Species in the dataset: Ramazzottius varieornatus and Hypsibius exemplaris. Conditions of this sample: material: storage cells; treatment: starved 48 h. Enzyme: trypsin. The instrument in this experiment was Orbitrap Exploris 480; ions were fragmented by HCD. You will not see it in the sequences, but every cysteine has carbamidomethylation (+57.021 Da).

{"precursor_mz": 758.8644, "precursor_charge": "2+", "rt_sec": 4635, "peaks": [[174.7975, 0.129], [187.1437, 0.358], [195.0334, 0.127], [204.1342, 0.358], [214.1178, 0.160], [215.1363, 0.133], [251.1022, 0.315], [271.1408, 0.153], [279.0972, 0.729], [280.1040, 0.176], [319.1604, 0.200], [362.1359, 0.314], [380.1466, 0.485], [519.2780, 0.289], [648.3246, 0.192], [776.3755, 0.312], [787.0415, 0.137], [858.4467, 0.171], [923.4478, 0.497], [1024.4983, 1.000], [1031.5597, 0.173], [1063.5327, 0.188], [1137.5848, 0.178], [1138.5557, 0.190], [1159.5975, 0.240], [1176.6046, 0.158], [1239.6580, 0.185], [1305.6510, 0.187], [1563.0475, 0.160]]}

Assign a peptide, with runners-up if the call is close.
YDTLTFQETVDGK - 99%

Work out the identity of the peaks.
y2 (204.13), a2 (251.10), b2 (279.10), y3 (319.16), b3-H2O (362.14), b3 (380.15), y5 (519.28), y6 (648.32), y7 (776.38), y8 (923.45), y9 (1024.50), y10 (1137.58)

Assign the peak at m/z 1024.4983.
m/z 1024.4983 is identified as y9, representing the last 9 residues (TFQETVDGK), charge 1+.

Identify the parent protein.
CUB domain-containing protein (RvY_03858-1, A0A1D1UWK5, Ramazzottius varieornatus), residues 246 to 258.

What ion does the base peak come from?
The identity of the m/z 1024.4983 peak is y9: the last 9 residues (TFQETVDGK), charge 1+.